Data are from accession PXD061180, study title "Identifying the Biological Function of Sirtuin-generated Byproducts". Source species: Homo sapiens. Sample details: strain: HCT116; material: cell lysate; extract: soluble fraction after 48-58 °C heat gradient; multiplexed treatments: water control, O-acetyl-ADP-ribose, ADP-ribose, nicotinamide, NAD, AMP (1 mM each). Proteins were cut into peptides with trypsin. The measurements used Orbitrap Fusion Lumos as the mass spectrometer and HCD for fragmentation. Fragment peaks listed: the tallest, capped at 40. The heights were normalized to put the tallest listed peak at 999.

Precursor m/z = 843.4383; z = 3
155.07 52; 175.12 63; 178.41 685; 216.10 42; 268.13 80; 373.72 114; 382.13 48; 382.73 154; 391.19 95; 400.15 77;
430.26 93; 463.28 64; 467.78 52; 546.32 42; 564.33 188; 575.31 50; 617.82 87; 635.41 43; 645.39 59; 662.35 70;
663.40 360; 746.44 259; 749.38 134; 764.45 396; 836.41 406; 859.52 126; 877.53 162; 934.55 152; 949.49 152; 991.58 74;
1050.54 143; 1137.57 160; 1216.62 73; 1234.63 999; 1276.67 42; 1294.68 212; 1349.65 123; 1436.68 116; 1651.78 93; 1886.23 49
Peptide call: [TMTpro]-SATVTLGGTSDPSTLSSSALSER
Chance of being right: 99%
Lower-ranked matches: none
Chemical formula: C98[13C]7H179N27[15N]2O42; Error: -0.3 ppm; Explained intensity: 78%; Backbone bonds with an ion: 19 of 22; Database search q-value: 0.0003; Species: Homo sapiens; Observed mass: 2527.293 Da; Specificity: one end was not made by the enzyme
Peaks accounted for: 1234.63 -> y(12); 836.41 -> y(8); 764.45 -> b(5); 663.40 -> b(4); 746.44 -> b(5)-H2O; 1294.68 -> b(11); 564.33 -> b(3); 877.53 -> b(6); 1137.57 -> y(11); 934.55 -> b(7); 949.49 -> y(9); 1050.54 -> y(10); 749.38 -> y(7); 859.52 -> b(6)-H2O; 1349.65 -> y(13); 1436.68 -> y(14); 391.19 -> y(3); 1651.78 -> y(17); 617.82 -> y(12) 2+; 991.58 -> b(8); 1216.62 -> y(12)-H2O; 662.35 -> y(6); 463.28 -> b(2); 175.12 -> y(1); 645.39 -> b(4)-H2O; 575.31 -> y(5); 635.41 -> a(4); 1276.67 -> b(11)-H2O; 216.10 -> int(GGT); 546.32 -> b(3)-H2O